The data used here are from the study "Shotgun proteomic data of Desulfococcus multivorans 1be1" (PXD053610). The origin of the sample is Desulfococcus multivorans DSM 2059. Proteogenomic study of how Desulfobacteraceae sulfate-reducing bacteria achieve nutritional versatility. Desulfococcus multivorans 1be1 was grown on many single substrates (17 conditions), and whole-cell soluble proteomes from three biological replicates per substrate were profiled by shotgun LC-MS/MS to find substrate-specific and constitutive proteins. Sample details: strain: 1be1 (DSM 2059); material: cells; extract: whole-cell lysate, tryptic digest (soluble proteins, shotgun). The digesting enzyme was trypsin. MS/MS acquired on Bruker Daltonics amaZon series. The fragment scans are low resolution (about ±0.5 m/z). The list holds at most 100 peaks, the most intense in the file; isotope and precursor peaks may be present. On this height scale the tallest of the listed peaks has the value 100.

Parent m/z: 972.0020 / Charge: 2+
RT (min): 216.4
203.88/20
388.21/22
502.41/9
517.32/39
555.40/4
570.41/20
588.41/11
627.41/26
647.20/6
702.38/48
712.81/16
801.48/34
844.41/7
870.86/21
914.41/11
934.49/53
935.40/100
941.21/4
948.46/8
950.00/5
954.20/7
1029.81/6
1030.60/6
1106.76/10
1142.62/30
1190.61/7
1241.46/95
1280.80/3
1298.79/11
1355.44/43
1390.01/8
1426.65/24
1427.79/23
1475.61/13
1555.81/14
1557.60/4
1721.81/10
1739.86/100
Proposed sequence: (pyro)-QAAITSDLMDIVGGAEALKG
ID confidence: firm
Could also be: n/a
Chemical formula: C83H139N21O30S; Calculated monoisotopic mass: 1941.9717 Da; Explained intensity: 75%; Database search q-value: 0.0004; Protein match: ATP synthase gamma chain (atpG, S7TQY4); Protein positions: 278-297; Measured neutral mass: 1941.989 Da; Order taken from the database: Q1-T5, D7-I11, A17-L18
Peak assignments:
| m/z | ion |
|---|---|
| 203.88 | y(2) |
| 388.21 | y(4) |
| 517.32 | y(5) |
| 555.40 | b(6) |
| 570.41 | y(6)-H2O |
| 588.41 | y(6) |
| 627.41 | y(7)-H2O |
| 702.38 | y(8) |
| 801.48 | y(9) |
| 914.41 | b(9) or y(10) |
| 934.49 | b(19)(2+) |
| 1142.62 | b(11) |
| 1241.46 | b(12) |
| 1280.80 | b(13)-H2O |
| 1298.79 | b(13) |
| 1355.44 | b(14) |
| 1426.65 | b(15) |
| 1427.79 | b(15) 13C |
| 1475.61 | y(15) |
| 1555.81 | b(16) |
| 1721.81 | b(18)-H2O |
| 1739.86 | b(18) |